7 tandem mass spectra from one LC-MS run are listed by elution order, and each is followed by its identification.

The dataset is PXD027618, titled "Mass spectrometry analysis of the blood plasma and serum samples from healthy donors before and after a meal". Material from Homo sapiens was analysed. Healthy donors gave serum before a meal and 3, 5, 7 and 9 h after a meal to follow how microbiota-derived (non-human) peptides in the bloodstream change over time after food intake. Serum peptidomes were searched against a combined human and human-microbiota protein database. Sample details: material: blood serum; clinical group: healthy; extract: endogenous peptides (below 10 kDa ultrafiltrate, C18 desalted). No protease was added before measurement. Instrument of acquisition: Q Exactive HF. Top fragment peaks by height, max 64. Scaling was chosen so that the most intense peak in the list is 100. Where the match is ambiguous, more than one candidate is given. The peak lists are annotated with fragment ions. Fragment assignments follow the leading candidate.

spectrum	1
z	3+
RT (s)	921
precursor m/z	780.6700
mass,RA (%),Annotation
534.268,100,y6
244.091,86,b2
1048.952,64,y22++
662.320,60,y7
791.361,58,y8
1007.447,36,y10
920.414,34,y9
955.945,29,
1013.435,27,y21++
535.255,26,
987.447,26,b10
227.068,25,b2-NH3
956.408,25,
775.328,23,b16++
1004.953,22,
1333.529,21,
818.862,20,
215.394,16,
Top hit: DQADGSRASVDSGSSEEQGGSSRA, probability 90%
Bonds covered: 8 of 23 | Organism: Homo sapiens | Observed mass: 2338.988 Da

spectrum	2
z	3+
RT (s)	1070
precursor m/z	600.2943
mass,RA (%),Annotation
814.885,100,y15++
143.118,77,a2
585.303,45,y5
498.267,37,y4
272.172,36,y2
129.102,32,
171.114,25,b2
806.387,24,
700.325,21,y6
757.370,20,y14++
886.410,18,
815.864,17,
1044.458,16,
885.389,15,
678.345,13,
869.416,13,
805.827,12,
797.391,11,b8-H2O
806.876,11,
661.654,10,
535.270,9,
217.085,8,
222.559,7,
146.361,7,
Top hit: AVDTNRASVGQDSPEPR, probability 90%
Bonds covered: 6 of 16 | Organism: Homo sapiens | Observed mass: 1797.861 Da

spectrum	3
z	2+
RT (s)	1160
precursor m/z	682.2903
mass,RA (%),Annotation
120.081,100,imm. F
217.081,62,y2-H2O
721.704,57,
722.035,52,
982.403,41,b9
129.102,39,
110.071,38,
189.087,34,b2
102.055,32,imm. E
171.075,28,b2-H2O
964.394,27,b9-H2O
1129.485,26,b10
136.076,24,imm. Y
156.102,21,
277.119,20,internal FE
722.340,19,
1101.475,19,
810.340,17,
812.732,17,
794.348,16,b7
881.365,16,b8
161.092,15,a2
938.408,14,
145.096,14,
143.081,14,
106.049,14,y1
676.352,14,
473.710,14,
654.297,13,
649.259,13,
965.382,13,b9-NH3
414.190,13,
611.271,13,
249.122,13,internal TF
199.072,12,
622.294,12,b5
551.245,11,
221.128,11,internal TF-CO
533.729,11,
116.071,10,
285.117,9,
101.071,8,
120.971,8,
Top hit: TSYNRGDSTFES, probability 99%
Bonds covered: 7 of 11 | Organism: Homo sapiens | Observed mass: 1362.566 Da

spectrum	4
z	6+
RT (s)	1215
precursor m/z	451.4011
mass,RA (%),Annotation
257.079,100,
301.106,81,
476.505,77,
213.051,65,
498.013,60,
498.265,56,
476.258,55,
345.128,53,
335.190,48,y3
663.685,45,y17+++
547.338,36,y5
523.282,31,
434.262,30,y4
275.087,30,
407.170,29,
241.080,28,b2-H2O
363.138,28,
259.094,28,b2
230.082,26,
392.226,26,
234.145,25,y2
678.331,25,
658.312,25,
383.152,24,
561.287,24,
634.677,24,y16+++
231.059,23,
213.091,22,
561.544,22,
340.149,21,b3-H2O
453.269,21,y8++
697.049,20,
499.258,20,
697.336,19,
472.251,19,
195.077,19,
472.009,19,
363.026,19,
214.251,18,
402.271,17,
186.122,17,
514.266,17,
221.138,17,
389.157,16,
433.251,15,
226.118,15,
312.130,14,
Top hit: EEVSGNVSPGTRREYHTEKLVTSK, probability 90%
Bonds covered: 8 of 23 | Organism: Homo sapiens | Observed mass: 2702.363 Da

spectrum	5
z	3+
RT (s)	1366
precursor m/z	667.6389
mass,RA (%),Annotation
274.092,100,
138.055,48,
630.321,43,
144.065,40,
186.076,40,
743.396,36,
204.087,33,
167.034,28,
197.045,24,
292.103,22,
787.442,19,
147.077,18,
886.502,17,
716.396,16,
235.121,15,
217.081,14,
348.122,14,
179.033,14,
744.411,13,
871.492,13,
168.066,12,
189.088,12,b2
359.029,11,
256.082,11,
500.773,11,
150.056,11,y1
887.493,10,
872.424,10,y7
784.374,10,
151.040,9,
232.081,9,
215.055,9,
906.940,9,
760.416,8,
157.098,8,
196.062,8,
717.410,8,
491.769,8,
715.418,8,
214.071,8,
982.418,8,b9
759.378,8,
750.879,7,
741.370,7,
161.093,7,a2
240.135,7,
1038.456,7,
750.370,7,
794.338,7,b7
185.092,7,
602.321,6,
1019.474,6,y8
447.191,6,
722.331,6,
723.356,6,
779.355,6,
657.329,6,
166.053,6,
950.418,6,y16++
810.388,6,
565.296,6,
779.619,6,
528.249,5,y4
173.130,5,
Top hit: TSYNRGDSTFESKSYKM, probability 90%
Bonds covered: 7 of 16 | Organism: Homo sapiens | Observed mass: 1999.895 Da
Apparently also in the isolation window: SEMVVAGKLQDR (2+), giving b2 217.08, b3 348.12, b4 447.19, y6 716.40, y7 787.44, y8 886.50

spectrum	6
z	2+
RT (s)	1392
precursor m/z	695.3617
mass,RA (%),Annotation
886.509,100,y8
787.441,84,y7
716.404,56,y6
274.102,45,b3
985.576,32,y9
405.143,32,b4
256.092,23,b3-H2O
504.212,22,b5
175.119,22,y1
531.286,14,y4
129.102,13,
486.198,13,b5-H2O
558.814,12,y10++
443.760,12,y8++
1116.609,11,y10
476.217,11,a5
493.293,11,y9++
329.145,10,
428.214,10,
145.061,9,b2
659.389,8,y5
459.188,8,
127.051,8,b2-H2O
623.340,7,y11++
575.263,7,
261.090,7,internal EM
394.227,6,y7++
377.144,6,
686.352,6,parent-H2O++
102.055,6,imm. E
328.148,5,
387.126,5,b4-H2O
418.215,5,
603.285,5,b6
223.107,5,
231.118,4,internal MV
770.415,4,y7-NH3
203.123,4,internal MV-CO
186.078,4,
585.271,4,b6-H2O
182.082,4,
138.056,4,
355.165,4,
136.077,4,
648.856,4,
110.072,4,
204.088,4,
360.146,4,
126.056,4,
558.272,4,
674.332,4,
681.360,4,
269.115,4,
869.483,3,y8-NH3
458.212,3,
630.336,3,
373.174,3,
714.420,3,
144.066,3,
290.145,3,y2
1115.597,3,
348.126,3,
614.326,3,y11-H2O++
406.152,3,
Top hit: GSEMVVAGKLQDR, probability 99%
Bonds covered: 10 of 12 | Organism: Homo sapiens | Observed mass: 1388.709 Da

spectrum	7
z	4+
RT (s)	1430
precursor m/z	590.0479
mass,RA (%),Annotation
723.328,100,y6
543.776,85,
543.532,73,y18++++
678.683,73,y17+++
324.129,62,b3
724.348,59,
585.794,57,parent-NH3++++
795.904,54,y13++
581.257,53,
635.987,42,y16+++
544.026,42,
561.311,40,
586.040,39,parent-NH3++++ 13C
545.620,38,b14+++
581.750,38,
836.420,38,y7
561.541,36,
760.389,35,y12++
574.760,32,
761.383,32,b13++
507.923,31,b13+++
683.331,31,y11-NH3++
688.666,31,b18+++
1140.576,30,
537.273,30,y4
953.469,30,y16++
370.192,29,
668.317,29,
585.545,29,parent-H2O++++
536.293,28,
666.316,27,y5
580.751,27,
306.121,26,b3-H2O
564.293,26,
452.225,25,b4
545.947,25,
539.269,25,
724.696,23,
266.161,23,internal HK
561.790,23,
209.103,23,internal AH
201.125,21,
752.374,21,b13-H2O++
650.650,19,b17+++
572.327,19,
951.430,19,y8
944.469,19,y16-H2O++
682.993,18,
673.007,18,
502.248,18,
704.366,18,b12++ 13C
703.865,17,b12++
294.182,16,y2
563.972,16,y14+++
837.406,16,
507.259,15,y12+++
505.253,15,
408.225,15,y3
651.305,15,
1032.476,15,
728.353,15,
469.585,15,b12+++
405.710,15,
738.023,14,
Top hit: DAHKSEVAHRFKDLGEENFK, probability 99%
Bonds covered: 13 of 19 | Organism: Homo sapiens | Observed mass: 2356.162 Da